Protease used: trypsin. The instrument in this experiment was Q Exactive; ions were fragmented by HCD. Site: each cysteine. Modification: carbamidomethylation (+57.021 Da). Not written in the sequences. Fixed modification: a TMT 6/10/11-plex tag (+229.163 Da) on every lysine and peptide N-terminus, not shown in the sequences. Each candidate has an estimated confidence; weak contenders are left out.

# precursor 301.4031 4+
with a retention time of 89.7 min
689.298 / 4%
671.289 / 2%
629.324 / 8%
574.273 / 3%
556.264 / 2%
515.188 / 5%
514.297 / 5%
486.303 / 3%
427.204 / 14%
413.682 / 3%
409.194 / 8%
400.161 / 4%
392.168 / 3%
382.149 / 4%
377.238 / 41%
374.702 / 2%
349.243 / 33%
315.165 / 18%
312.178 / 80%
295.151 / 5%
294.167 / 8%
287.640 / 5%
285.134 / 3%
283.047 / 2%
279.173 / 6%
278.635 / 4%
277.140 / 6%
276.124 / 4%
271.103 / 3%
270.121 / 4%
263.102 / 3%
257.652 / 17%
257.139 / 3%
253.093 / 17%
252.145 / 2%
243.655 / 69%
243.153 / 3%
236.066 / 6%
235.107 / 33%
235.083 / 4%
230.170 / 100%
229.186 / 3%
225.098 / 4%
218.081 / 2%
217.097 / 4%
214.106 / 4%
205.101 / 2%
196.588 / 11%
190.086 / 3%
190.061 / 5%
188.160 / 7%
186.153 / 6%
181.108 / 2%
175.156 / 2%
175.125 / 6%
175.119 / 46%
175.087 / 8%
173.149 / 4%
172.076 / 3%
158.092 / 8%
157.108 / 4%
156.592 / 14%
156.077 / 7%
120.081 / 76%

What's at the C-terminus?
The residue is arginine (R).

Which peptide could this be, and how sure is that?
FHDFDHR
Probability correct: 99%

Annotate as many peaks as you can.
120.081 = immonium F, 156.592 = y2^2, 157.108 = y1-H2O, 158.092 = y1-NH3, 175.119 = y1, 205.101 = y3-H2O^2, 214.106 = y3^2, 225.098 = int HD-CO, 230.170 = tag ion, 235.107 = int DF-CO, 253.093 = int HD, 257.652 = b2^2, 263.102 = int DF, 276.124 = y6^3, 278.635 = y4-H2O^2, 287.640 = y4^2, 294.167 = y2-H2O, 295.151 = y2-NH3, 312.178 = y2, 315.165 = b3^2, 349.243 = a1, 377.238 = b1, 400.161 = int HDF, 409.194 = y3-H2O, 413.682 = y6^2, 427.204 = y3, 486.303 = a2, 514.297 = b2, 515.188 = int HDFD, 556.264 = y4-H2O, 574.273 = y4, 629.324 = b3, 671.289 = y5-H2O, 689.298 = y5

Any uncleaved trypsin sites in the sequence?
No, none.

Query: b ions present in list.
b1, b2 and b3.

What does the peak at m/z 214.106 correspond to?
m/z 214.106 represents y3^2, namely the last 3 residues (DHR), charge 2+.

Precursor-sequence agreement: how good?
The theoretical m/z is 301.4031, which gives an error of +0.1 ppm.